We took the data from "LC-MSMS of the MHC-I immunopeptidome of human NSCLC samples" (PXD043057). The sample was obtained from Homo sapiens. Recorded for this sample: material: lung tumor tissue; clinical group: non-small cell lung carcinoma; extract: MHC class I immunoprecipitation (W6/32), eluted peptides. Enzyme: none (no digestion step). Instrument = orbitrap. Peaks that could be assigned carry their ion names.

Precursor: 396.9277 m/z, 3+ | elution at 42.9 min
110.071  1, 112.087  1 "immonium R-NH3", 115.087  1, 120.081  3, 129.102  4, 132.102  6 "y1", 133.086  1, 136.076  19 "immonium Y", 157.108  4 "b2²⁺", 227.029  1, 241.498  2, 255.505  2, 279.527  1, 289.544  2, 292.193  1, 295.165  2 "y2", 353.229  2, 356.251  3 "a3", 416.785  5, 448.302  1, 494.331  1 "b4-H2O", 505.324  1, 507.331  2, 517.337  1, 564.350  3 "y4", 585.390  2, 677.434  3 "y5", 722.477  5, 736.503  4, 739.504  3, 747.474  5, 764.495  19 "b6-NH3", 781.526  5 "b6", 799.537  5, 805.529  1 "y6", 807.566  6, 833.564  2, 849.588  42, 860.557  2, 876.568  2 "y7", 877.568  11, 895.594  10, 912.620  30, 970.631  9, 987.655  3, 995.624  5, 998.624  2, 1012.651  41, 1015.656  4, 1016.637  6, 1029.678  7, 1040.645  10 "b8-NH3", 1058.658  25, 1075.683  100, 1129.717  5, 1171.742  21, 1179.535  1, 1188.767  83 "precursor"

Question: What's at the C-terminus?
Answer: That is leucine or isoleucine (L/I).

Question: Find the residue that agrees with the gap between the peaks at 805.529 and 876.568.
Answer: The separation is 71.039, consistent with alanine (A) at residue mass 71.037.

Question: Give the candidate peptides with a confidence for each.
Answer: RRAKLRLYL
Confidence: high, 99%
Next best: n/a

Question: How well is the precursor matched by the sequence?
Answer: Calculated m/z 396.9278 implies an error of -0.2 ppm.